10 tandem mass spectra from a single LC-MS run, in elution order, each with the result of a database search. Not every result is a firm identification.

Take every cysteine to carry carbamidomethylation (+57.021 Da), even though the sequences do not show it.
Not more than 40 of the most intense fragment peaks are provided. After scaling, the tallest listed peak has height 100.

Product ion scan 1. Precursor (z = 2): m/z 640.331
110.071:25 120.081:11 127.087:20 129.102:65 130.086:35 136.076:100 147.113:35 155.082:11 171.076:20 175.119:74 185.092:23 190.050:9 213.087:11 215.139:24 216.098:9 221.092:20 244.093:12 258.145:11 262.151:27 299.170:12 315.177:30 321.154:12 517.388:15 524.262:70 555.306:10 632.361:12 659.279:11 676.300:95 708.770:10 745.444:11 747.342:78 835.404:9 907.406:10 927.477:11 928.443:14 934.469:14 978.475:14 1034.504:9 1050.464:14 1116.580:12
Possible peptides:
1. YGENAIEEVKK: 90%
Chemical formula: C56H90N14O20 | Calculated mass: 1278.6456 Da | Explained intensity: 30%
What each peak is:
110.071 25 none
120.081 11 none
127.087 20 none
129.102 65 y1-H2O
130.086 35 y1-NH3
136.076 100 Y immonium
147.113 35 y1
155.082 11 none
171.076 20 none
175.119 74 none
185.092 23 none
190.050 9 none
213.087 11 none
215.139 24 none
216.098 9 none
221.092 20 b2
244.093 12 none
258.145 11 none
262.151 27 none
299.170 12 NAI internal
315.177 30 none
321.154 12 none
517.388 15 none
524.262 70 none
555.306 10 none
632.361 12 y5
659.279 11 none
676.300 95 none
708.770 10 none
745.444 11 y6
747.342 78 none
835.404 9 none
907.406 10 none
927.477 11 none
928.443 14 none
934.469 14 none
978.475 14 none
1034.504 9 none
1050.464 14 none
1116.580 12 y10

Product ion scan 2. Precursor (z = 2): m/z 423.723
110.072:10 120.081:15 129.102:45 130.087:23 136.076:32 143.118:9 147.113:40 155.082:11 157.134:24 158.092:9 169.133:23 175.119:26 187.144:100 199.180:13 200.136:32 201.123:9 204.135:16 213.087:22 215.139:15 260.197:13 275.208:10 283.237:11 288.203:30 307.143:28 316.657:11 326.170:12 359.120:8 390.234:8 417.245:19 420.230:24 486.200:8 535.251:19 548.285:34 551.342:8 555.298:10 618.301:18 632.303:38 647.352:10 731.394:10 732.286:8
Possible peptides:
1. TIPDLCK: 90%
Chemical formula: C36H63N9O12S | Calculated mass: 845.4317 Da | Explained intensity: 45%
What each peak is:
110.072 10 none
120.081 15 none
129.102 45 y1-H2O
130.087 23 y1-NH3
136.076 32 none
143.118 9 none
147.113 40 y1
155.082 11 none
157.134 24 none
158.092 9 none
169.133 23 none
175.119 26 none
187.144 100 a2
199.180 13 none
200.136 32 none
201.123 9 none
204.135 16 none
213.087 22 none
215.139 15 b2
260.197 13 none
275.208 10 none
283.237 11 none
288.203 30 none
307.143 28 y2
316.657 11 y5²⁺
326.170 12 IPD internal
359.120 8 none
390.234 8 none
417.245 19 none
420.230 24 y3
486.200 8 PDLC internal
535.251 19 y4
548.285 34 none
551.342 8 none
555.298 10 none
618.301 18 none
632.303 38 y5
647.352 10 none
731.394 10 none
732.286 8 none

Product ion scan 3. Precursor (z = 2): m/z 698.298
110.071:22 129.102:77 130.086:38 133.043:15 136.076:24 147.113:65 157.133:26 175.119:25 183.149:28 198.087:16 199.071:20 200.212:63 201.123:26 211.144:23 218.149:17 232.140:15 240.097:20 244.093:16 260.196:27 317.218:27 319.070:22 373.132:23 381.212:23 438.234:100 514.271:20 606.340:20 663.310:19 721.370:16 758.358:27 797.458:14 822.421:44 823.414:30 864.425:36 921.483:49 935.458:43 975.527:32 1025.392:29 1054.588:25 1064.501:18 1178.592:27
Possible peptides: unidentified

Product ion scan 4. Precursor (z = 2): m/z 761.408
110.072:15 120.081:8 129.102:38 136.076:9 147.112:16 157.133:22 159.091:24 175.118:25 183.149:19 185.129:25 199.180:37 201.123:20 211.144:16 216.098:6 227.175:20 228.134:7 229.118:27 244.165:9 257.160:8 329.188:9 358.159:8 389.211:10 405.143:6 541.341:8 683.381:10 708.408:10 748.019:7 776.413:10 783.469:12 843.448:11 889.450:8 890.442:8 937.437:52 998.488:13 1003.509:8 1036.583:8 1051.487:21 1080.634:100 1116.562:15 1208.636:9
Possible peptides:
1. ALEPIWEHLASQK: 80%
What each peak is:
110.072 15 H immonium
120.081 8 none
129.102 38 y1-H2O
136.076 9 none
147.112 16 y1
157.133 22 a2
159.091 24 W immonium
175.118 25 none
183.149 19 none
185.129 25 b2
199.180 37 none
201.123 20 none
211.144 16 none
216.098 6 none
227.175 20 none
228.134 7 none
229.118 27 none
244.165 9 none
257.160 8 y2-H2O
329.188 9 none
358.159 8 none
389.211 10 none
405.143 6 none
541.341 8 none
683.381 10 y6
708.408 10 none
748.019 7 none
776.413 10 none
783.469 12 none
843.448 11 none
889.450 8 none
890.442 8 none
937.437 52 none
998.488 13 none
1003.509 8 none
1036.583 8 none
1051.487 21 none
1080.634 100 none
1116.562 15 none
1208.636 9 y10

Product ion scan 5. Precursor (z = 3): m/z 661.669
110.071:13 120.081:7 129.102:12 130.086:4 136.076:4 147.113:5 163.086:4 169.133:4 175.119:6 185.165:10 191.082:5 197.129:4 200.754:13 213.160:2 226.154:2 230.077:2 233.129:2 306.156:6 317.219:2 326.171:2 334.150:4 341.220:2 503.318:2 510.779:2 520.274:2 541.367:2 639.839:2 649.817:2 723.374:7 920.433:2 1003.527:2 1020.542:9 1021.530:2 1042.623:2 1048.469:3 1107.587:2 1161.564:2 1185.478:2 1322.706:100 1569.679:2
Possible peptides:
1. VLTEIEHIDDEADSVGIK: 90%
Chemical formula: C85H139N21O33 | Calculated mass: 1981.9844 Da | Explained intensity: 20%
What each peak is:
110.071 13 H immonium
120.081 7 none
129.102 12 y1-H2O
130.086 4 y1-NH3
136.076 4 none
147.113 5 y1
163.086 4 none
169.133 4 none
175.119 6 none
185.165 10 a2
191.082 5 none
197.129 4 none
200.754 13 none
213.160 2 b2
226.154 2 none
230.077 2 none
233.129 2 none
306.156 6 none
317.219 2 y3
326.171 2 none
334.150 4 none
341.220 2 none
503.318 2 y5
510.779 2 none
520.274 2 none
541.367 2 none
639.839 2 none
649.817 2 y12²⁺
723.374 7 none
920.433 2 none
1003.527 2 none
1020.542 9 none
1021.530 2 none
1042.623 2 none
1048.469 3 none
1107.587 2 none
1161.564 2 y11
1185.478 2 none
1322.706 100 none
1569.679 2 none

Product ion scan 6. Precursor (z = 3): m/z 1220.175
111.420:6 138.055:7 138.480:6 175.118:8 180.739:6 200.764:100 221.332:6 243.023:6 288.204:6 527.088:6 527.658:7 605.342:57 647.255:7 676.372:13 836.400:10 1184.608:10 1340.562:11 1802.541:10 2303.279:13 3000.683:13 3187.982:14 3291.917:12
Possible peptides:
1. NTGLGSASYVEECECPSGYSGLSCEQCAPGYLR: 60%
What each peak is:
111.420 6 none
138.055 7 none
138.480 6 none
175.118 8 y1
180.739 6 none
200.764 100 none
221.332 6 none
243.023 6 none
288.204 6 y2
527.088 6 none
527.658 7 none
605.342 57 y5
647.255 7 none
676.372 13 y6
836.400 10 y7
1184.608 10 none
1340.562 11 y11
1802.541 10 none
2303.279 13 none
3000.683 13 none
3187.982 14 none
3291.917 12 none

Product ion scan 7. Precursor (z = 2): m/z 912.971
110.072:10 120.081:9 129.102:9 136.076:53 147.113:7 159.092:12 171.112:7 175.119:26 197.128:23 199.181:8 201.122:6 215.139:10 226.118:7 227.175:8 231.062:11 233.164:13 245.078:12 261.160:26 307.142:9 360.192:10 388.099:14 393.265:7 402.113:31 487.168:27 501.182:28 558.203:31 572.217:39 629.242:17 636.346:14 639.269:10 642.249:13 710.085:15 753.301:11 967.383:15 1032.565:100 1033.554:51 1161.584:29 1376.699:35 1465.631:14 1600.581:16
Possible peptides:
1. ITYASQEPWLFAGSVR: 90%
Chemical formula: C85H125N21O24 | Calculated mass: 1823.9206 Da | Explained intensity: 42%
What each peak is:
110.072 10 none
120.081 9 F immonium
129.102 9 none
136.076 53 Y immonium
147.113 7 none
159.092 12 W immonium
171.112 7 none
175.119 26 y1
197.128 23 b2-H2O
199.181 8 none
201.122 6 none
215.139 10 b2
226.118 7 none
227.175 8 none
231.062 11 none
233.164 13 LF-CO internal
245.078 12 none
261.160 26 LF internal
307.142 9 none
360.192 10 b3-H2O
388.099 14 none
393.265 7 none
402.113 31 none
487.168 27 none
501.182 28 none
558.203 31 none
572.217 39 none
629.242 17 none
636.346 14 y6
639.269 10 none
642.249 13 none
710.085 15 none
753.301 11 none
967.383 15 none
1032.565 100 y9
1033.554 51 none
1161.584 29 none
1376.699 35 y12
1465.631 14 none
1600.581 16 none

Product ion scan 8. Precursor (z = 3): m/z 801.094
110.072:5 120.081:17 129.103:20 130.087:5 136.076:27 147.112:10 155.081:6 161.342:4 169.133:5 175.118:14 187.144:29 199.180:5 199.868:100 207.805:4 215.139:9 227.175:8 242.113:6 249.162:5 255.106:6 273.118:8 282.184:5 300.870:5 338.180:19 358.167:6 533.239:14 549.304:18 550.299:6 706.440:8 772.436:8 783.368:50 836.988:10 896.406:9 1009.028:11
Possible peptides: unassigned

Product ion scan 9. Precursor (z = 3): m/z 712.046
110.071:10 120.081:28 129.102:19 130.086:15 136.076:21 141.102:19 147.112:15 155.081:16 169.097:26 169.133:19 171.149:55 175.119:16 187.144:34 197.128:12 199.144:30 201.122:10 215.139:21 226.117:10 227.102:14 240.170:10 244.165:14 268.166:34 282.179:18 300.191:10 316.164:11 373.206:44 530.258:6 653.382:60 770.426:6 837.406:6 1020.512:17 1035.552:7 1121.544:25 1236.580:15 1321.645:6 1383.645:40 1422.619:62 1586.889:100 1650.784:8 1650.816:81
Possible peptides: no reliable match

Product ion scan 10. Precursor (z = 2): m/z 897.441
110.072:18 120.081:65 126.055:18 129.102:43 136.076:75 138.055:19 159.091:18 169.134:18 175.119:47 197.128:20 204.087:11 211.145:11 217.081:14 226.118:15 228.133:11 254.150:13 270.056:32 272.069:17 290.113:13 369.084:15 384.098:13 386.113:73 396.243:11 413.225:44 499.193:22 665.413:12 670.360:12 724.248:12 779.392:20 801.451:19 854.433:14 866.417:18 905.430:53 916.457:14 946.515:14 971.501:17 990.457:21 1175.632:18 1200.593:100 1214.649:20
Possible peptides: unknown

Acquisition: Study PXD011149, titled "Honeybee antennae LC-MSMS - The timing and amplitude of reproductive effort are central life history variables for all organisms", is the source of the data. The sample is from Apis mellifera. Protein digestion was performed with trypsin. The experiment used Q Exactive as its mass spectrometer.